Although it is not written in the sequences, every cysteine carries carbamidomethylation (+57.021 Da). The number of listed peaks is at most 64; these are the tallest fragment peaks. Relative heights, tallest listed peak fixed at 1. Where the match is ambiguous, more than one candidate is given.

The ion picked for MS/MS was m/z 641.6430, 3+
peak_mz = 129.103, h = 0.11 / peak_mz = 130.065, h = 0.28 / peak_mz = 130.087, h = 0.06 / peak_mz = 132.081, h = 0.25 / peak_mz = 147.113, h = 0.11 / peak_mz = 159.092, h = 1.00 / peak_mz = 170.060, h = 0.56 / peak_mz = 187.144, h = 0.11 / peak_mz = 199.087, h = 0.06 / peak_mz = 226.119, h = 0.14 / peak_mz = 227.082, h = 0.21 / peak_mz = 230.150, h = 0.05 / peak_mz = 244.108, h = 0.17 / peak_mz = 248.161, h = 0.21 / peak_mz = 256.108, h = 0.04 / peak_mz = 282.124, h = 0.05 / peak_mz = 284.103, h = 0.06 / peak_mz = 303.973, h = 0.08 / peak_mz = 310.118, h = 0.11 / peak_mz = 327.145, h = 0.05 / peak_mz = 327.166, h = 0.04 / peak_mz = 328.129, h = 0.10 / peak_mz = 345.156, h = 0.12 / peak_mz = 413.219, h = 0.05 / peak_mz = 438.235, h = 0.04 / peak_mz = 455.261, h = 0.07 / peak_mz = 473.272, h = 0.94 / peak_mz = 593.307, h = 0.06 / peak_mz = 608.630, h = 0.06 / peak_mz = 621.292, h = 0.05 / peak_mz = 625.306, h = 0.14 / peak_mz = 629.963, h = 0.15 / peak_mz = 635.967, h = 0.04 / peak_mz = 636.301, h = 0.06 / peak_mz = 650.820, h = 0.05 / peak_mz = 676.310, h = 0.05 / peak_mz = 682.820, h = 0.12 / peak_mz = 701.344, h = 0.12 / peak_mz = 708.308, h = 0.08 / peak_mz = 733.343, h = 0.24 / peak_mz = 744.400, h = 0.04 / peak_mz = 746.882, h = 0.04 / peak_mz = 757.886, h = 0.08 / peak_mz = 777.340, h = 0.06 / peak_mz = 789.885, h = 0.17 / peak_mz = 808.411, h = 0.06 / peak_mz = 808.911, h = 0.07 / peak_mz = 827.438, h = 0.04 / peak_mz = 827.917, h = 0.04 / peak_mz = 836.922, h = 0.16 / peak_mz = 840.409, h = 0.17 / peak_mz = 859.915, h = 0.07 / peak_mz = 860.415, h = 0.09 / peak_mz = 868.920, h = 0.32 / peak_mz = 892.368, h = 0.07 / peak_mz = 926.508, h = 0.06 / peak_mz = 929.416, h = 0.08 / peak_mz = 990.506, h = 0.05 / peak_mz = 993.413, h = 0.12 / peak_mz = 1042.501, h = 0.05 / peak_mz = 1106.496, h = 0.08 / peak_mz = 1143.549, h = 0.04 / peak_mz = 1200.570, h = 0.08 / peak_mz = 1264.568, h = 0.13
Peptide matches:
- WGTLTDCVVM(+15.99)RDPQTK: 0.99
Elemental formula: C81H131N23O27S2
Calculated mass: 1921.9026 Da
Share of listed intensity explained: 62%
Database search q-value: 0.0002
Neutral mass: 1921.907 Da
Residues the ladder does not order: C7-V8, V9-M10, R11-D12, P13-Q14
Annotation:
129.103	y1-H2O
130.087	y1-NH3
147.113	y1
159.092	imm. W
226.119	internal PQ
230.150	y2-H2O
244.108	b2
248.161	y2
327.145	b3-H2O
327.166	internal PQT
345.156	b3
455.261	y4-H2O
473.272	y4
593.307	y10-CH4SO 2+
625.306	y10 2+
635.967	p-NH3 3+
636.301	p-NH3 3+ isotope
650.820	y11-CH4SO 2+
682.820	y11 2+
701.344	y12-CH4SO 2+
733.343	y12 2+
744.400	y6
757.886	y13-CH4SO 2+
789.885	y13 2+
808.411	y14-CH4SO 2+
808.911	y14-CH4SO 2+ isotope
827.438	y7-CH4SO
836.922	y15-CH4SO 2+
840.409	y14 2+
859.915	y15-H2O 2+
860.415	y15-NH3 2+
868.920	y15 2+
926.508	y8-CH4SO
990.506	y8

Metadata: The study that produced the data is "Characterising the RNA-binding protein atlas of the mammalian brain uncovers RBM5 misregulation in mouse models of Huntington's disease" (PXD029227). Biological source: Mus musculus. The sample: material: brain hemisphere dissociated cells; genotype: wild type (R6/2 littermate); treatment: UV cross-linked (254 nm); extract: oligo(dT) pull-down of RNA-bound peptides; method: Q Exactive HF, C18 nanoLC, DDA. The peptides come from proteins digested with trypsin. Ion dissociation was performed by HCD.